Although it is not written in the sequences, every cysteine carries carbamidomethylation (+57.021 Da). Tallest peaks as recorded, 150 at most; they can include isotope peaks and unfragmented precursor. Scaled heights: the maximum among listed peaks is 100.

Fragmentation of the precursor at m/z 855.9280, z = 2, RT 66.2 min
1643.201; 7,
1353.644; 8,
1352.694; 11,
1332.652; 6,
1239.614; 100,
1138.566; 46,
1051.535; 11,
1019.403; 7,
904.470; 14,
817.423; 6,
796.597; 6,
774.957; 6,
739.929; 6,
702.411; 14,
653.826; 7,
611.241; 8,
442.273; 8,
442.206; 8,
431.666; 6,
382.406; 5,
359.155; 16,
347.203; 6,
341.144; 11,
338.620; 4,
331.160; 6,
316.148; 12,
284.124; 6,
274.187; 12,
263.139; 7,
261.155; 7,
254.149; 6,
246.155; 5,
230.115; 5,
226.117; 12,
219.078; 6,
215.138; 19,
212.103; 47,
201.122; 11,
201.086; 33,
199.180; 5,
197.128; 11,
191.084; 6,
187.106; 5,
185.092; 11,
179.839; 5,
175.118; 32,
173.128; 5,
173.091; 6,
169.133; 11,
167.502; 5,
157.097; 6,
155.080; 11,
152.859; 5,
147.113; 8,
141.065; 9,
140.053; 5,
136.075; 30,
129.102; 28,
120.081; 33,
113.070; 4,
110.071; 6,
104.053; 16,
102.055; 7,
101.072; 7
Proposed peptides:
1. GTAEITSFSDELLTAR (prob. 0.99)
Formula: C73H119N19O28
Monoisotopic mass: 1709.8472 Da
Precursor error: -3.4 ppm
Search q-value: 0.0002
Precursor neutral mass: 1709.841 Da
Residues whose order the peaks leave open: G1-A3, S9-D10, E11-L13
Assigned peaks:
| m/z | ion |
|---|---|
| 175.12 | y1 |
| 246.16 | y2 |
| 347.20 | y3 |
| 702.41 | y6 |
| 904.47 | y8 |
| 1051.54 | y9 |
| 1138.57 | y10 |
| 1239.61 | y11 |
| 1352.69 | y12 |
| 230.12 | b3 |
| 359.16 | b4 |
| 442.27 | y4-H2O |
| 141.07 | b2-H2O |
| 212.10 | b3-H2O |
| 341.14 | b4-H2O |
| 331.16 | a4 |
| 155.08 | TA-H2O internal |
| 173.09 | TA internal |
| 197.13 | IT-H2O internal |
| 201.09 | AE internal |
| 215.14 | IT internal |
| 102.06 | imm(E) |
| 120.08 | imm(F) |

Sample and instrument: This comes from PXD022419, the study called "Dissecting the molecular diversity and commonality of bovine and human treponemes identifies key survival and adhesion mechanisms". Conditions of this sample: material: cell pellet. enzyme=trypsin. MS/MS acquired on Q Exactive.